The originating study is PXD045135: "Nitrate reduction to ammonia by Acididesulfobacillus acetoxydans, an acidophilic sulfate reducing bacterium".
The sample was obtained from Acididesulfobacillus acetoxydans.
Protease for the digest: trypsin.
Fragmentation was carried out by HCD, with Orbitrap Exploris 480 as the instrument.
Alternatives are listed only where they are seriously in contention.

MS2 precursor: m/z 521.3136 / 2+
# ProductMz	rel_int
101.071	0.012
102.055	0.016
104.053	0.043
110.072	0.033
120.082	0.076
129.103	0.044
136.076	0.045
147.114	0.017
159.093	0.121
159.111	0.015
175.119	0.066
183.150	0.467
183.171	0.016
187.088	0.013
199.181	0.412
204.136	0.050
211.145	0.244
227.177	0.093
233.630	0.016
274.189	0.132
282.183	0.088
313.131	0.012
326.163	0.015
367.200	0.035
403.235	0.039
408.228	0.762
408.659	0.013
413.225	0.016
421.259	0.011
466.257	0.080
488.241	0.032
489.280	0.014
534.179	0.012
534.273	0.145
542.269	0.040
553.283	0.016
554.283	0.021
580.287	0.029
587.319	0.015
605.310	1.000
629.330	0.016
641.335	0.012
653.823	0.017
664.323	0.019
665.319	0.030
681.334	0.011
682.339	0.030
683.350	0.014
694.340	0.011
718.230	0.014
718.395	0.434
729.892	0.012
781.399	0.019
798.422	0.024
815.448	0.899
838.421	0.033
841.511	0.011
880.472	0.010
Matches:
1) LIPLAMEVR | firm, 99%
PTMs: none | Precursor error: +7.1 ppm | Intensity explained: 83% | Cleavages seen: 7 of 8 | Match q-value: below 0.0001 | Protein: CO-methylating acetyl-CoA synthase (DEACI_1304, A0A8S0WGF2) | Position in protein: 298-306 | Taxon: Acididesulfobacillus acetoxydans | Neutral mass: 1040.613 Da | Residues the ladder does not order: none
Fragment assignments: 175.119 is y1; 274.189 is y2; 403.235 is y3; 534.273 is y4; 605.310 is y5; 718.395 is y6; 815.448 is y7; 408.228 is y7(2+); 227.177 is b2; 798.422 is y7-17; 199.181 is a2; 183.150 is internal IP-28; 211.145 is internal IP; 282.183 is internal PLA; 413.225 is internal PLAM; 542.269 is internal PLAME; 641.335 is internal PLAMEV; 102.055 is imm. E; 104.053 is imm. M